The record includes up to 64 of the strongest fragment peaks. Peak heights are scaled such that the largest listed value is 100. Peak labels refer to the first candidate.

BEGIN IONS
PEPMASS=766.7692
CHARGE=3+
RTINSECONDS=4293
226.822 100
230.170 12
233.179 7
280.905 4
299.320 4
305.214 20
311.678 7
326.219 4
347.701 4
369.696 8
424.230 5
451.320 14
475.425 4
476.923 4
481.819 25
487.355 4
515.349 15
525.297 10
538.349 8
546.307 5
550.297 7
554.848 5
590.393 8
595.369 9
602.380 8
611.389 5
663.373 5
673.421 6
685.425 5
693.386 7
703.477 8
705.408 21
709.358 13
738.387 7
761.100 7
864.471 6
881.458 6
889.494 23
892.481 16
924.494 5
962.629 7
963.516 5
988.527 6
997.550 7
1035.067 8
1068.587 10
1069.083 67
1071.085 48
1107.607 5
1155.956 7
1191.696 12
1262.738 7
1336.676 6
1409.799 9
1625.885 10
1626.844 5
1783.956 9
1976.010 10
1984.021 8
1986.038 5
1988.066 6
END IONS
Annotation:
  481.819 y_5++
  889.494 b_6+
  705.408 y_10++
  305.214 whole tag
  892.481 y_14++
  515.349 b_2+
  451.320 y_1+
  1191.696 y_8+
  1625.885 y_12+
  1409.799 y_10+
  1783.956 y_14+
  703.477 y_3-NH3+
  590.393 y_2-NH3+
  602.380 b_3+
  962.629 y_5+
  761.100 p-NH3+++
  1262.738 y_9+
  673.421 b_4+
  1336.676 b_11+
  924.494 b_15++
  1107.607 b_8+
  487.355 a_2+
Candidate: [+304.2071]-PISATDFAGGDEIIRK[+304.2071]
Confidence in the match: 99%
Not ruled out: none close
Precursor mass error: -0.8 ppm; Matched intensity: 35%; Bond coverage: 8 of 15; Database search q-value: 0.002; Taxon: Bdellovibrio bacteriovorus; Measured neutral mass: 2297.286 Da; Order taken from the database: P1-I2, T5-D6, G9-D11, E12-R15

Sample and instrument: Proteins were digested with trypsin. These spectra were measured on Orbitrap Fusion Lumos.